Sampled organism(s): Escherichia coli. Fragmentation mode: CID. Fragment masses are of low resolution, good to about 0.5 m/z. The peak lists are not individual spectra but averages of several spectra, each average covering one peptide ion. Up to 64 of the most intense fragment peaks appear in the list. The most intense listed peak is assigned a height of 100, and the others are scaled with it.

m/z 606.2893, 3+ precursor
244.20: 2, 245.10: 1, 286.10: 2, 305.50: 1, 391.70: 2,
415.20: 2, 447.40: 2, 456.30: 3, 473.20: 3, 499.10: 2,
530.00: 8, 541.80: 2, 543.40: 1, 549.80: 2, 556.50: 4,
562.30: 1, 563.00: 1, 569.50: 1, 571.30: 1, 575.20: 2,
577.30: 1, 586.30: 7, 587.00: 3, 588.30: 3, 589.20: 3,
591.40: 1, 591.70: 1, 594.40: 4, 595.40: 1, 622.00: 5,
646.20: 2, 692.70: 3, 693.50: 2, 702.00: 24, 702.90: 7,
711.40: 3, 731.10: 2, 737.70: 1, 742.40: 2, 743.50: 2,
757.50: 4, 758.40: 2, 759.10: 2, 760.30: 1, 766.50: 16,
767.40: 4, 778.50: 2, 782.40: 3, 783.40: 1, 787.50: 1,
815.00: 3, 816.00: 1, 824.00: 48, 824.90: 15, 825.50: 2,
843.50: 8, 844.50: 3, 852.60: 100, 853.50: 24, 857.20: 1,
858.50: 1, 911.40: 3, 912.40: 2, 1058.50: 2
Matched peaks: 244.20 = y2+, 391.70 = y8++, 473.20 = y5+, 530.00 = y10++, 586.30 = y11++, 622.00 = y12++, 702.00 = y13++, 711.40 = y7+, 766.50 = y14++, 782.40 = y8+, 783.40 = y8+ 13C, 824.00 = y15++, 843.50 = y16-H2O++, 852.60 = y16++, 911.40 = y9+, 912.40 = y9+ 13C, 1058.50 = y10+
ID: IGDEC[+57.0215]ALFEATHGTAPK, probability 99%
Mods: carbamidomethylation on C5 | Molecular formula: C78H121N21O27S | Backbone bonds with an ion: 12 of 16 | Source protein: Isocitrate dehydrogenase [NADP] (icd, P08200)